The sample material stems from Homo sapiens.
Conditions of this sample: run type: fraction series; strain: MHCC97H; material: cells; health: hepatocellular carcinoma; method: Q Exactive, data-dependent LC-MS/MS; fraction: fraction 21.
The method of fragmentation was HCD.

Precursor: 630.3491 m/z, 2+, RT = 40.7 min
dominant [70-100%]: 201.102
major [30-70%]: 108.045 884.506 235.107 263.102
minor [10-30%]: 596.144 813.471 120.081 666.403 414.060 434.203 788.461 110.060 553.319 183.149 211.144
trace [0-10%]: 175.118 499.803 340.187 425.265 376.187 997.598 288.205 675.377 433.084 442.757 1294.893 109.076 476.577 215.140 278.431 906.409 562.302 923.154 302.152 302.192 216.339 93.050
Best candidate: N(deam)FLAFIQHLR, 99%
Modified residues: deamidation on N1; Chemical formula: C60H90N16O14; Monoisotopic mass: 1258.6822 Da; Error: +1.1 ppm; Bonds covered: 8 of 9; From protein: Microsomal triglyceride transfer protein large subunit (MTTP, P55157); Residues: 328-337; Taxon: Homo sapiens; Precursor neutral mass: 1258.684 Da; Order not shown by the fragments: N1-F2
Interpreted peaks:
120.081: imm F
175.118: y1
235.107: a2
263.102: b2
288.205: y2
376.187: b3
425.265: y3
442.757: y7 2+
553.319: y4
666.403: y5
813.471: y6
884.506: y7
997.598: y8